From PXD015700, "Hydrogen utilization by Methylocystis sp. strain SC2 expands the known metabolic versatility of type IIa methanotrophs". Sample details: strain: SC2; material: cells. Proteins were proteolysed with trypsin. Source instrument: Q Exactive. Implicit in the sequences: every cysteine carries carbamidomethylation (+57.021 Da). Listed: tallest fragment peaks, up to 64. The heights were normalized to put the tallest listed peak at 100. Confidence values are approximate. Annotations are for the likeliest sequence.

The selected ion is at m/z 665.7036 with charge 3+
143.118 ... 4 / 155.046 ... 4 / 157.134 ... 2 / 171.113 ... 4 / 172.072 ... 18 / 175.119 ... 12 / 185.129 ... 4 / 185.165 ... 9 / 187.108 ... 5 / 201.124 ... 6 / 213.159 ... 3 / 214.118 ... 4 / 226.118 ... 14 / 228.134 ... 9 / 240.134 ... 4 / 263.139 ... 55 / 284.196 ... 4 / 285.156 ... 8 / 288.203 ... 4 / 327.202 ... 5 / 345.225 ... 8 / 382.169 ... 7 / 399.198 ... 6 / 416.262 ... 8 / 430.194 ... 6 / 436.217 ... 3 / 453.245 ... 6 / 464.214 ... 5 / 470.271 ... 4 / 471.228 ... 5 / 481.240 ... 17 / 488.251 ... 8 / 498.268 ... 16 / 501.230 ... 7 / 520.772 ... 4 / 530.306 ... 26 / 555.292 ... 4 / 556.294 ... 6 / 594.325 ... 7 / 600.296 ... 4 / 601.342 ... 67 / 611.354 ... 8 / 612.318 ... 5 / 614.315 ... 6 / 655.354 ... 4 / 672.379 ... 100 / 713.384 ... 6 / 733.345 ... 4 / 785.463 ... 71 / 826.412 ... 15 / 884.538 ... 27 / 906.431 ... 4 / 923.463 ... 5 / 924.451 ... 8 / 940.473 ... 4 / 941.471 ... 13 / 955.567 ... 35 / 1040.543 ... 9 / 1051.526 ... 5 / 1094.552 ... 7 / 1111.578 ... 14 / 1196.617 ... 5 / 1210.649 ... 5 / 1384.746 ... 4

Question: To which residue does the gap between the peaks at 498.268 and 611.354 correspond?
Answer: The residue mass of leucine or isoleucine (L/I) is 113.084, which matches the gap of 113.086.

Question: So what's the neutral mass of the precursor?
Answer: 1994.089 Da, which is the difference m/z − 1.00728 multiplied by 3.

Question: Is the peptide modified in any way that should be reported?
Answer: No reportable modification.

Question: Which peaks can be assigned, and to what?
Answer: y1+ 175.12, y2+ 288.20, y3+ 345.23, y4+ 416.26, y5+ 530.31, y6+ 601.34, y7+ 672.38, y8+ 785.46, y9+ 884.54, y10+ 955.57, y15+ 1384.75, b2+ 172.07, b3+ 285.16, b4+ 399.20, b5+ 498.27, b6+ 611.35, b10+ 941.47, b11+ 1040.54, b12+ 1111.58, b13+ 1210.65, y7-NH3+ 655.35, b2-NH3+ 155.05, b4-NH3+ 382.17, b5-NH3+ 481.24, b6-NH3+ 594.33, b10-H2O+ 923.46, b10-NH3+ 924.45, b12-NH3+ 1094.55, a5+ 470.27, internal VA-CO 143.12, internal LA-CO 157.13, internal VA 171.11, internal LA 185.13, internal VI-CO 185.17, internal IS 201.12, internal VI 213.16, internal NV 214.12, internal NL 228.13, internal AVL 284.20, internal LNV 327.20

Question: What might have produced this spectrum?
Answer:
  GNLNVISDAGVAVLAANAGLR [99%]

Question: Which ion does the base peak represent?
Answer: The peak at m/z 672.379 is y7+: the last 7 residues (AANAGLR), charge 1+.

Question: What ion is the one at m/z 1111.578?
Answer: For m/z 1111.578, the assignment is b12+: the first 12 residues (GNLNVISDAGVA), charge 1+.

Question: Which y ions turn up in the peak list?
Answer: y1, y2, y3, y4, y5, y6, y7, y8, y9, y10 and y15.

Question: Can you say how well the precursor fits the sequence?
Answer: Error -1.0 ppm vs. calculated m/z 665.7042.